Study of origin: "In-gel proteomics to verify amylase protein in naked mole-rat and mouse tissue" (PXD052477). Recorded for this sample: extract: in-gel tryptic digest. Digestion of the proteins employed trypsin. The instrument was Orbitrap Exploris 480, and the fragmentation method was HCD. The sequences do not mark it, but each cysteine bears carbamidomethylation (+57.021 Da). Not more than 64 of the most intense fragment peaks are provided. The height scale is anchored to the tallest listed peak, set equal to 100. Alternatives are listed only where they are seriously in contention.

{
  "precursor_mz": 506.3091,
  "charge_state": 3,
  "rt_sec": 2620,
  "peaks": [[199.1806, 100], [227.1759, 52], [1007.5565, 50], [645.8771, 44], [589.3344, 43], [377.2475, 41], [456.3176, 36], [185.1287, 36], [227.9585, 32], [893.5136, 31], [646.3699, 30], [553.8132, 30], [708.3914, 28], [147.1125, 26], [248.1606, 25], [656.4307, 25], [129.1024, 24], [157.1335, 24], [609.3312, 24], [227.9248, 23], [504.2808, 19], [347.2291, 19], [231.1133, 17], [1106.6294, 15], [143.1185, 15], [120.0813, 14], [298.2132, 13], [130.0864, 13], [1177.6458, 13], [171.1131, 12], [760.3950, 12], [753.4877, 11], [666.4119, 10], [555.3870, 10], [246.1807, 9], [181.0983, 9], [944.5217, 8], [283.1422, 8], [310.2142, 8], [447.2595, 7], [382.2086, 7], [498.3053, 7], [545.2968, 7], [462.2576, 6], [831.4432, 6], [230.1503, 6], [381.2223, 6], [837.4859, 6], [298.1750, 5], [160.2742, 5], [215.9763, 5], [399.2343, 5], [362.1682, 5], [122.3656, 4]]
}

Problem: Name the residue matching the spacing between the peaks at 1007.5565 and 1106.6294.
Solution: They sit 99.0729 apart, and that matches valine (V) (residue mass 99.0684).

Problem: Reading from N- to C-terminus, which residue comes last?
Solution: It is lysine (K).

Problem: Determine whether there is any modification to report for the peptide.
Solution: The answer is no.

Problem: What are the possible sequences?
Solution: ILLAVNGKVFDVTK
Match probability: 99%

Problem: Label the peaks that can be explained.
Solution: [(120.0813, "Imm-F"), (129.1024, "y(1)-18"), (130.0864, "y(1)-17"), (143.1185, "internal-AV-28"), (147.1125, "y(1)"), (157.1335, "internal-LA-28"), (171.1131, "internal-AV"), (185.1287, "internal-LA"), (199.1806, "a(2)"), (227.1759, "b(2)"), (230.1503, "y(2)-18"), (248.1606, "y(2)"), (298.2132, "internal-LLA"), (347.2291, "y(3)"), (399.2343, "internal-VNGK"), (447.2595, "y(8)^2+"), (462.2576, "y(4)"), (504.2808, "y(9)^2+"), (545.2968, "y(10)-17^2+"), (553.8132, "y(10)^2+"), (589.3344, "y(11)^2+"), (609.3312, "y(5)"), (645.8771, "y(12)^2+"), (708.3914, "y(6)"), (893.5136, "y(8)"), (1007.5565, "y(9)"), (1106.6294, "y(10)"), (1177.6458, "y(11)")]

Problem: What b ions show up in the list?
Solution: b2.

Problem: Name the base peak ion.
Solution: Ion a(2) is the peak at m/z 199.1806: the first 2 residues (IL), charge 1+, minus CO.

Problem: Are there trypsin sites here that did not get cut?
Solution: No cut occurred after K8, so the count is 1.

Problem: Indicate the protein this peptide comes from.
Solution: Membrane-associated progesterone receptor component 2 (Pgrmc2, Q80UU9, Mus musculus), residues 113 to 126; the same sequence is also encoded elsewhere (other genes: 2).